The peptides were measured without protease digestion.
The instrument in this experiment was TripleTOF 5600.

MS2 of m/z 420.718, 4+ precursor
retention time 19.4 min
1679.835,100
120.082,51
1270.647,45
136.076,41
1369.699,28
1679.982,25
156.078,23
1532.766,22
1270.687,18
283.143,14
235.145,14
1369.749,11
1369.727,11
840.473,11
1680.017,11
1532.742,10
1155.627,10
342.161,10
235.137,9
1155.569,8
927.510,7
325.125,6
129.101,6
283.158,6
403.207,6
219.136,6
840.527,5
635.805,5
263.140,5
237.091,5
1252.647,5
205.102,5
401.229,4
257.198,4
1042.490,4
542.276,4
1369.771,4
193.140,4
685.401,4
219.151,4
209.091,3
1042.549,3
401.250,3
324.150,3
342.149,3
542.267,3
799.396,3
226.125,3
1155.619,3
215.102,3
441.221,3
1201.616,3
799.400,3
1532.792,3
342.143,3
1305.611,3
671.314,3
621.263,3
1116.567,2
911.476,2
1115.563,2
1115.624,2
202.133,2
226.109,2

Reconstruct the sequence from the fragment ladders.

Since the precursor at m/z 420.718 has charge 4+, its neutral mass is 1678.843 Da.

y ladder from the C-terminus, baseline water + proton = 19.018:
y1 156.078: +137.060 = H
y2 342.161: +186.083 = W
y3 441.221: +99.060 = V
y4 542.276: +101.055 = T
y5 671.314: +129.038 = E
y6 799.400: +128.086 = K
y7 927.510: +128.110 = K
y8 1042.549: +115.039 = D
y9 1155.619: +113.070 = L/I
y10 1270.647: +115.028 = D
y11 1369.699: +99.052 = V
y12 1532.766: +163.067 = Y
Taking the last y ion from MH+ leaves 147.08 = F

The peptide matched here is FYVDLDKKETVWH; its mass is calculated as 1678.836 Da. Caveat: nothing in these steps tells L from I.

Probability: 0.99
Peak annotations: 156.078 -> y1, 342.161 -> y2, 441.221 -> y3, 542.276 -> y4, 671.314 -> y5, 799.400 -> y6, 927.510 -> y7, 1042.549 -> y8, 1155.619 -> y9, 1270.647 -> y10, 1369.699 -> y11, 1532.766 -> y12, 1252.647 -> y10-H2O, 283.143 -> a2, 215.102 -> int. VD, 235.145 -> int. YV-CO, 257.198 -> int. KK, 263.140 -> int. YV, 120.082 -> F immonium, 136.076 -> Y immonium